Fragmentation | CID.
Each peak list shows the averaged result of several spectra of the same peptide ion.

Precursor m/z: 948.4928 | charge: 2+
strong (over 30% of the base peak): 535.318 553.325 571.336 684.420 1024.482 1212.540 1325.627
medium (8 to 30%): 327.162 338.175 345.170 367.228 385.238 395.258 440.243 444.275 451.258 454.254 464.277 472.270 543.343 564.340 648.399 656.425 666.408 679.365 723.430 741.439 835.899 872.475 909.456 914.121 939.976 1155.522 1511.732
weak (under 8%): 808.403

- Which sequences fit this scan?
  LLSASVIGMDTEDLLYR
Confidence in the match: very high

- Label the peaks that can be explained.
  338.175 y2, 345.170 internal SASV, 367.228 b4-H2O, 385.238 b4, 444.275 a5, 451.258 y3, 454.254 b5-H2O, 472.270 b5, 543.343 a6, 553.325 b6-H2O, 564.340 y4, 571.336 b6, 656.425 a7, 666.408 b7-H2O, 679.365 y5, 684.420 b7, 723.430 b8-H2O, 741.439 b8, 808.403 y6, 872.475 b9, 909.456 y7, 939.976 precursor-NH3²⁺, 1024.482 y8, 1155.522 y9, 1212.540 y10, 1325.627 y11, 1511.732 y13

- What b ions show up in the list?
  b4, b5, b6, b7, b8 and b9.